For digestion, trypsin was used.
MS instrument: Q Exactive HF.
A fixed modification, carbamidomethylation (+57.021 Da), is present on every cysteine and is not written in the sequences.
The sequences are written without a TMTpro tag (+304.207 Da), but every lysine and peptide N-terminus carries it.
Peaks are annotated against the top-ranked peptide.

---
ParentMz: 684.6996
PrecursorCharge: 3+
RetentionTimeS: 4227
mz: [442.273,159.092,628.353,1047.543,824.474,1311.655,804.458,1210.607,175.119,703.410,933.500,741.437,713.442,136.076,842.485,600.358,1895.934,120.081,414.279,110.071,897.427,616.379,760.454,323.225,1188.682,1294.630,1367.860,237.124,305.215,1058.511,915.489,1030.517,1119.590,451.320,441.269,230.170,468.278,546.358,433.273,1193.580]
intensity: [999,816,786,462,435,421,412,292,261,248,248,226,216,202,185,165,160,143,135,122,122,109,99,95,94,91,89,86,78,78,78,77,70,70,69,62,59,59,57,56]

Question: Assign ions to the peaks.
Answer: 175.119 = y(1) | 616.379 = y(5) | 703.410 = y(6) | 804.458 = y(7) | 933.500 = y(8) | 1047.543 = y(9) | 1210.607 = y(10) | 1311.655 = y(11) | 442.273 = b(1) | 628.353 = b(2) | 741.437 = b(3) | 842.485 = b(4) | 1119.590 = b(6) | 915.489 = y(8)-18 | 1030.517 = y(9)-17 | 1193.580 = y(10)-17 | 1294.630 = y(11)-17 | 824.474 = b(4)-18 | 414.279 = a(1) | 600.358 = a(2) | 713.442 = a(3) | 110.071 = H immonium | 136.076 = Y immonium | 159.092 = W immonium | 305.215 = tag ion

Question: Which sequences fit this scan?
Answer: HWITYNETSSQLLR (prob. 99%)

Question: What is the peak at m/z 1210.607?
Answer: That peak, m/z 1210.607, is y(10): the last 10 residues (YNETSSQLLR), charge 1+.

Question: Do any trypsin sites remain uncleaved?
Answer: There are none.

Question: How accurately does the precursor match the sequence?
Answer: Taking 684.6993 as the calculated m/z, the error equals +0.4 ppm.

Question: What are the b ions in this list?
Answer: b1, b2, b3, b4 and b6.